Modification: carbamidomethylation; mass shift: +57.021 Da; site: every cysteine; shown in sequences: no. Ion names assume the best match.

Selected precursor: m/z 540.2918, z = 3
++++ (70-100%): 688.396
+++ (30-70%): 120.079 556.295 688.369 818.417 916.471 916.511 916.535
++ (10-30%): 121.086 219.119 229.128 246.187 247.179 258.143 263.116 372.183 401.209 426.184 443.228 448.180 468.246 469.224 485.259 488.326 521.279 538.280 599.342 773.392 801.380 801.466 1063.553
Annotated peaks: 688.396: y6, 801.466: y7, 916.511: y8, 1063.553: y9, 258.143: b3, 818.417: b8, 599.342: y5-18, 468.246: b5-17, 801.380: b8-17, 120.079: imm(F)
Top candidate: LSGLNAFDIAEELVK
Chance of being right: 0.90
Molecular formula: C73H119N17O24
Theoretical neutral mass: 1617.8614 Da
Error: -4.8 ppm
Bond coverage: 5 of 14
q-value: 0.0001
From protein: Methyl-CpG-binding domain protein 3 (MBD3, O95983)
Protein positions: 143-157
Protein's organism: Homo sapiens
Stretches of unproven order: L1-G3, L4-A6, A10-K15

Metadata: The sample originates from Homo sapiens. Tryptic digest of 4 µg cell lysate injected directly onto a 2 m, 100 µm i.d. monolithic silica C18 capillary column; 8 h gradient at 500 nL/min; TripleTOF 5600; triplicate measurements. Experimental condition: strain: induced pluripotent stem cell line 606A1, passage 46; material: cell lysate. Enzyme: trypsin. Mass spectrometer: TripleTOF 5600.